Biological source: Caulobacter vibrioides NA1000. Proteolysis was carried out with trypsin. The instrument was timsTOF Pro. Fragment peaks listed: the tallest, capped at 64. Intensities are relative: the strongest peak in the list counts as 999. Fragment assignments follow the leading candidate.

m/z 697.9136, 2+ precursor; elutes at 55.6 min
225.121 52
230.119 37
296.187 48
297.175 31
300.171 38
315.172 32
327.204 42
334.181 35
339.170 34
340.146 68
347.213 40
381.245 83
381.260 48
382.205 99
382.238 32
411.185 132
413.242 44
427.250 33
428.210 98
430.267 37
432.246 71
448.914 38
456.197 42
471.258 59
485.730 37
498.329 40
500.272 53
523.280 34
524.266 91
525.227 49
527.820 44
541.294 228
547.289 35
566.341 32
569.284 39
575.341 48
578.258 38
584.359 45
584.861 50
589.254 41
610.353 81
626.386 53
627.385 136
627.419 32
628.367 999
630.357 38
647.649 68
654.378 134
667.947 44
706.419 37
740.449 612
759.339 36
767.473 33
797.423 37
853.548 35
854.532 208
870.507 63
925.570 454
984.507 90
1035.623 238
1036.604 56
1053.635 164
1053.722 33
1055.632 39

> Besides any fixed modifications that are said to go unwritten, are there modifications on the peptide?
Yes, record deamidation on Q11.

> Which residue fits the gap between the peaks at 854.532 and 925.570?
gap=71.038; residue=alanine (A); residue mass=71.037

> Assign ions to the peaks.
y4 432.246 | y6 628.367 | y8 854.532 | y9 925.570 | y10 1053.635 | b5 541.294 | b6 654.378 | b7 767.473 | y10-NH3 1036.604 | y11-NH3(2+) 575.341 | b5-H2O 523.280 | b5-NH3 524.266 | a6 626.386

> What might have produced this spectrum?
{"LDLQALIPVVQ[+0.9840]GK": "95%"}

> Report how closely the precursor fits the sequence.
A theoretical m/z of 697.9163 puts the error at -3.9 ppm.